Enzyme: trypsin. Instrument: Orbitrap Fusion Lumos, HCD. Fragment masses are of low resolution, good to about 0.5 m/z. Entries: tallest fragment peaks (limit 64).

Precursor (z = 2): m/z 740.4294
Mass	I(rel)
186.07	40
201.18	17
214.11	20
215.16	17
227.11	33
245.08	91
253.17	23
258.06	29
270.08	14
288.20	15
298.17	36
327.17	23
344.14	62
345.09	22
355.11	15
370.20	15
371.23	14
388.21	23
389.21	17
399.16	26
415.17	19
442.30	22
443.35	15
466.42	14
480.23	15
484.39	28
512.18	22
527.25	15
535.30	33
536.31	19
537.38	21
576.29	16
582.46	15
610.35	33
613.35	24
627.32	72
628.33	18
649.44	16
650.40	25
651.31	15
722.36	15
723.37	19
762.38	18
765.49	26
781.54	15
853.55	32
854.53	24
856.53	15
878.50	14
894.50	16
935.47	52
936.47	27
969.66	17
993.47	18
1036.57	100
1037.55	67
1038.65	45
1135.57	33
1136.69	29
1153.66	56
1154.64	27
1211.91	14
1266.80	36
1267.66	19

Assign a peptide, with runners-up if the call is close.
#1 NVIDNAILPLEIR: very strong

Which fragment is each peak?
186.07 [a2] | 214.11 [b2] | 288.20 [y2] | 327.17 [b3] | 442.30 [b4] | 610.35 [y5-NH3 or b6-NH3] | 627.32 [b6 or y5] | 722.36 [b7-H2O] | 723.37 [b7-NH3] | 853.55 [y7] | 1038.65 [y9] | 1153.66 [y10] | 1154.64 [y10 13C] | 1266.80 [y11] | 1267.66 [y11 13C]

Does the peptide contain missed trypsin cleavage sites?
Missed cleavages: none.

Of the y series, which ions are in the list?
y2, y7, y9, y10 and y11.